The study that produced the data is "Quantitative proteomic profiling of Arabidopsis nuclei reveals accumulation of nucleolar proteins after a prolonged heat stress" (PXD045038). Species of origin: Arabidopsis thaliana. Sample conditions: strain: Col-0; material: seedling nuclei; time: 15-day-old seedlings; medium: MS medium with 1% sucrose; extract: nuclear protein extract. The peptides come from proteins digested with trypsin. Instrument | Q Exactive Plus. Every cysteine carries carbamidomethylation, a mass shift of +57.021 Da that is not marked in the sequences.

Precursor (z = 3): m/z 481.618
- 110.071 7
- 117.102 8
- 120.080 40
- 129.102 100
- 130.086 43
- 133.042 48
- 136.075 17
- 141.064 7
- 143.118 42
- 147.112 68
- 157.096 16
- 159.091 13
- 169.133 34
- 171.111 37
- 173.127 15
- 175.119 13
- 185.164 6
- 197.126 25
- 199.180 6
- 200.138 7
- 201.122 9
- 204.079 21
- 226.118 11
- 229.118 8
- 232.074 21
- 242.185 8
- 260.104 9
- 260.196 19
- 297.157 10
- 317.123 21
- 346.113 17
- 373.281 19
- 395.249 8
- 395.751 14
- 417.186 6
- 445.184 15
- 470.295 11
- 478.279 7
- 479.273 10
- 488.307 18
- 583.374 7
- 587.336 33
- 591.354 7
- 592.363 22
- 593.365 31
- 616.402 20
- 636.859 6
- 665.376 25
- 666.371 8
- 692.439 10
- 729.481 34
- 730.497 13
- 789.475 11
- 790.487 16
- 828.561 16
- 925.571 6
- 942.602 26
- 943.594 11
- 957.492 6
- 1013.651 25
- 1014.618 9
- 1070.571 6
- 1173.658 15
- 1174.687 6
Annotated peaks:
147.112 → y1 +K
260.196 → y2 +L
373.281 → y3 +L
488.307 → y4 +D
616.402 → y5 +K
729.481 → y6 +L
828.561 → y7 +V
942.602 → y8 +N
1013.651 → y9 +A
1173.658 → y10 +C
587.336 → y10++
636.859 → y11++ +V
665.376 → y12++ +G
171.111 → b2 +LG
478.279 → b9++
1070.571 → b10 +D
129.102 → y1-H2O
130.086 → y1-NH3
470.295 → y4-H2O
925.571 → y8-NH3
143.118 → a2
242.185 → a3
157.096 → int. GV
201.122 → int. DL-CO
204.079 → int. CA-CO
229.118 → int. DL
232.074 → int. CA
260.104 → int. VC
445.184 → int. VCAN
133.042 → imm. C(cam)
Match: LGVCANVLKDLLK [secure, 99%]
Bonds covered: 12 of 12; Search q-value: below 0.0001; Order taken from the database: none